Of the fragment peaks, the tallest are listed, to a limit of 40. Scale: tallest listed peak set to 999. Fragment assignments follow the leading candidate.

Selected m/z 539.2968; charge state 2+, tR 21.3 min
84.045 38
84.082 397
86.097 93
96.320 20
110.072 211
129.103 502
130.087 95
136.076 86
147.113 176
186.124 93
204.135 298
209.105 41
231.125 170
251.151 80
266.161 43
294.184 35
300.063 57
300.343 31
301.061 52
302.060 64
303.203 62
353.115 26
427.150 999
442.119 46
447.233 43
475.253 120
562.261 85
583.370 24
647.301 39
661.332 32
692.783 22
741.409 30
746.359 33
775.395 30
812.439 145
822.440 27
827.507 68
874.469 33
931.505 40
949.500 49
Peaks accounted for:
147.113  y1+ +K
204.135  y2+ +G
303.203  y3+ +V
741.409  y6+ +QFY
812.439  y7+ +A
949.500  y8+ +H
475.253  y8++
266.161  b2+ +KH
775.395  b6+
874.469  b7+ +V
129.103  y1-H2O+
130.087  y1-NH3+
186.124  y2-H2O+
84.045  imm(Q-NH3)
84.082  imm(K-NH3)
110.072  imm(H)
136.076  imm(Y)
Candidate: KHAQFYVGK (very strong, 99%)
Modifications: none | Formula: C51H76N14O12 | Theoretical neutral mass: 1076.5767 Da | Mass error: +2.2 ppm | Intensity explained: 53% | Bonds covered: 6 of 8 | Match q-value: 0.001 | From protein: 60S ribosomal protein L35ae, putative (PF3D7_1142600, Q8IHT9) | Protein's organism: Plasmodium falciparum | Neutral mass: 1076.579 Da | Order not fixed by the main ion series: Q4-Y6

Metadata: This sample is of Plasmodium falciparum 3D7 origin. Conditions of this sample: strain: 3D7. Peptides were generated by digestion with trypsin. Fragmentation by HCD; spectra measured on Q Exactive HF-X.